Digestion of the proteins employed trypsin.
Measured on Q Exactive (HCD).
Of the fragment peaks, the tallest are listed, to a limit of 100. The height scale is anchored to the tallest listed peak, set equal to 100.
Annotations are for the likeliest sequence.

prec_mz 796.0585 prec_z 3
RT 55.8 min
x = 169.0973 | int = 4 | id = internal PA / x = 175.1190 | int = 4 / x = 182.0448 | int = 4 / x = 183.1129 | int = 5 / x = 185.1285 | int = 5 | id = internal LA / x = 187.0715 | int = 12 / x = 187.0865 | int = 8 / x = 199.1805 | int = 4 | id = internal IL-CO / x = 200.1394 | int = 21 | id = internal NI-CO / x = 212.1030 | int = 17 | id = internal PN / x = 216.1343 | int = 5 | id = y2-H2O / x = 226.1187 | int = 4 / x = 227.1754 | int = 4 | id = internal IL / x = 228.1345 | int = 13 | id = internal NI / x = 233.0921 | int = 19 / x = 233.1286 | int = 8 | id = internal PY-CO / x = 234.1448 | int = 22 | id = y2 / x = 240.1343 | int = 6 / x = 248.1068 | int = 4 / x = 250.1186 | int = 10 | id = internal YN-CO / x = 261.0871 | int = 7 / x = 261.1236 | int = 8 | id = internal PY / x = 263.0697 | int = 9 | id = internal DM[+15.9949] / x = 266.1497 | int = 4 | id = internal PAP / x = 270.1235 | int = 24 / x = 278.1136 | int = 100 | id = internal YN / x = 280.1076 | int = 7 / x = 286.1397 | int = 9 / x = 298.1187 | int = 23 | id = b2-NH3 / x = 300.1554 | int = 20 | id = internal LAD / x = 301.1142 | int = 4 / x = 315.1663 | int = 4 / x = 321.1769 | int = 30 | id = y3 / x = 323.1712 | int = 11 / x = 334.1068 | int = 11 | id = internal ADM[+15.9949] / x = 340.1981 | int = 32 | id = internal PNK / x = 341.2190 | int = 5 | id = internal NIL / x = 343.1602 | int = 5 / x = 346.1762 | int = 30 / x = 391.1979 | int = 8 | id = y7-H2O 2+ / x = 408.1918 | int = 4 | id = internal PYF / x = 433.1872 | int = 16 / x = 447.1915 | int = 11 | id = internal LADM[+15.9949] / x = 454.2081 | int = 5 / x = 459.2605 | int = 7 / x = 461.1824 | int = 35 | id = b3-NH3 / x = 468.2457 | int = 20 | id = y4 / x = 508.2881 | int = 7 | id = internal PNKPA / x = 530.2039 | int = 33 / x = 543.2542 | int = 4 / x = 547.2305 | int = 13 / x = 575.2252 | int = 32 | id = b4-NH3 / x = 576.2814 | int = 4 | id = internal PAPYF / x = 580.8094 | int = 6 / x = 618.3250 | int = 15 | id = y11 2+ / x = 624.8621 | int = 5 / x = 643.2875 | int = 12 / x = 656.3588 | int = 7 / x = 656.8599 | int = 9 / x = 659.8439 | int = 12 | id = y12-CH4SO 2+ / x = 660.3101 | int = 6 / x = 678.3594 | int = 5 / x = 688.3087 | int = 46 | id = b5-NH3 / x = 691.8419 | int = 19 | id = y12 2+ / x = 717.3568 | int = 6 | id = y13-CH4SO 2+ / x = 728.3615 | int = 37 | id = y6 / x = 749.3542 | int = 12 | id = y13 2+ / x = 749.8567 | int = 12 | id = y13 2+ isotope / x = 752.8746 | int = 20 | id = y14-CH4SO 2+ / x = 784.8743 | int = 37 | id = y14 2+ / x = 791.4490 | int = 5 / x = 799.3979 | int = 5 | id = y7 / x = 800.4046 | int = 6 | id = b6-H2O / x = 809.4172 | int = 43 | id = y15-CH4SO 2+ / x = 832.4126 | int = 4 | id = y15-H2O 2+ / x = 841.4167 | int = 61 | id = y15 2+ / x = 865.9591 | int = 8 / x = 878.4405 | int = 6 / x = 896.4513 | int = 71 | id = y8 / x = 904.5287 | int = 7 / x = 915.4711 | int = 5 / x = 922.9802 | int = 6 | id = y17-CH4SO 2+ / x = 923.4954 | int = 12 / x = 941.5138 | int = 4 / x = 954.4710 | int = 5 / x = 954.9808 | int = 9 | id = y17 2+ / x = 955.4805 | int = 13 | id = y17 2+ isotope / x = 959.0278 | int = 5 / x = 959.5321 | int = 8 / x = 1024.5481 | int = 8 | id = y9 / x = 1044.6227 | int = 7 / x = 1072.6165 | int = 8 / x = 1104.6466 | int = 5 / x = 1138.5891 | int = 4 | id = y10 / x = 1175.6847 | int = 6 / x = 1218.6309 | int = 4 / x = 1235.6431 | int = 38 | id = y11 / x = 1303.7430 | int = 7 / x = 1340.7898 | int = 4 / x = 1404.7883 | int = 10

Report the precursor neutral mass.
With 1.00728 as the proton mass, (m/z − 1.00728) × 3 = 2385.154 Da.

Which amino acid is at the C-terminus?
Lysine, K.

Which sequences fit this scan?
QWYNILADM[+15.9949]PNKPAPYFSSK 0.99
Likely interfering peptide: EGVWAGGDIVTGSATVILAMGAGKK (3+), giving 187.0715 is b2; 286.1397 is b3; 543.2542 is b5; 1303.7430 is y14; 1404.7883 is y15